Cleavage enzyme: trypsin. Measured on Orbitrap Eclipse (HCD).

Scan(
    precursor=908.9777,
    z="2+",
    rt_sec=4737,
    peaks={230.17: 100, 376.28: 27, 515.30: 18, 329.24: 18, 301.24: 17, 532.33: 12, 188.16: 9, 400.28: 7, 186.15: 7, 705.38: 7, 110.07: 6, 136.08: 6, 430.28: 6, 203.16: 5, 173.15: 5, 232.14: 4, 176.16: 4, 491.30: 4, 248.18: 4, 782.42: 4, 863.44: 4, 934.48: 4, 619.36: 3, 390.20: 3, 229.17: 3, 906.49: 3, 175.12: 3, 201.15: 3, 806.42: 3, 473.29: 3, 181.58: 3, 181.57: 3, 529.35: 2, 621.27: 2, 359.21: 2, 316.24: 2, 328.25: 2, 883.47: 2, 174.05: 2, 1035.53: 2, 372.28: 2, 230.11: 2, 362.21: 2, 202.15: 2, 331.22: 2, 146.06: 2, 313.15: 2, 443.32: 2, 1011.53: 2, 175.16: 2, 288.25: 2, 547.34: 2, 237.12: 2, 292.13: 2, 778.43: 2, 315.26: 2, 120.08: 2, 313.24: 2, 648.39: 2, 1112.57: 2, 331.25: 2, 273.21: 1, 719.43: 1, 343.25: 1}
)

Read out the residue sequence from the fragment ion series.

Neutral precursor mass: 1815.941 Da, from m/z 908.9777 at charge 2+.

Series: y; read from: C-terminus; start: water plus a proton (19.018):
y1 376.28: +357.26 = K(+229.16)
y2 491.30: +115.02 = D
y3 619.36: +128.06 = Q
y4 782.42: +163.06 = Y
y5 883.47: +101.05 = T
y(n) 1011.53: +128.06 = a gap that fits Q, or A + G (order open)
y(n) 1112.57: +101.04 = T
The gap from the last y ion to the whole peptide (MH+) is 704.38, which corresponds to a gap of unknown composition

Take a proton (1.007) as the start and read the b series from the N-terminus:
b1 329.24: +328.23 = V with the terminal +229.16
b2 400.28: +71.04 = A
b3 515.30: +115.02 = D
b4 705.38: +190.08 = W(+3.99)
b5 806.42: +101.04 = T
b6 863.44: +57.02 = G
b7 934.48: +71.04 = A
b8 1035.53: +101.05 = T

We match the spectrum to (tmt)-VADW(kyn)TGATYQDK(tmt), calculated mass 1815.941 Da.

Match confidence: 0.90
What each peak is:
136.08  imm(Y)
230.11  internal TGA
230.17  cleaved tag
301.24  a1
329.24  b1
372.28  a2
376.28  y1
400.28  b2
473.29  y2-H2O
491.30  y2
515.30  b3
619.36  y3
705.38  b4
778.43  a5
782.42  y4
806.42  b5
863.44  b6
883.47  y5
906.49  a7
934.48  b7
1011.53  y7
1035.53  b8
1112.57  y8